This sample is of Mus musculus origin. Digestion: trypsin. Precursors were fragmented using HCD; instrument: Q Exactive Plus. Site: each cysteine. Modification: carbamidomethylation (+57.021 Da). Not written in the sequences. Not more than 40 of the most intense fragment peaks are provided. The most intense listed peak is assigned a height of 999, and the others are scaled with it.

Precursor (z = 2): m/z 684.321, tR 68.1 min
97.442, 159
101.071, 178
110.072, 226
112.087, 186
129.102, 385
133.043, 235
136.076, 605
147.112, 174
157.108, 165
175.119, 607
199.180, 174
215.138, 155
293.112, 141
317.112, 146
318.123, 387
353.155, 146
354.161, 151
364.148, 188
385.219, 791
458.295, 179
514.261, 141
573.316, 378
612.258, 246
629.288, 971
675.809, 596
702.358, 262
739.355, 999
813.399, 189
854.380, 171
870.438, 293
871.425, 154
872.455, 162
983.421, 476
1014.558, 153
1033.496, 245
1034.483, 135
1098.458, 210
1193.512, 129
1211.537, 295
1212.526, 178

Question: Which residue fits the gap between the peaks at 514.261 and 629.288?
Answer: The gap comes to 115.027. The residue that fits is aspartate (D), residue mass 115.027.

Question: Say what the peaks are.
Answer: y1 +R at 175.119, y6 at 739.355, y7 +D at 854.380, y8 +E at 983.421, y9 +D at 1098.458, y10 +L at 1211.537, b3 +RLD at 385.219, b4 +E at 514.261, b5 +D at 629.288, b7 +LA at 813.399, b8 +G at 870.438, b9 +Y at 1033.496, b10 +C at 1193.512, y1-H2O at 157.108, y2-NH3 at 318.123, b5-NH3 at 612.258, p-NH3++ at 675.809, imm R-NH3 at 112.087, imm C(cam) at 133.043, imm Y at 136.076

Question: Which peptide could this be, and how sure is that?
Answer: {"RLDEDLAGYCR": "99%"}

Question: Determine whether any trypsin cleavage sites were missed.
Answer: Total missed: 1 (after R1).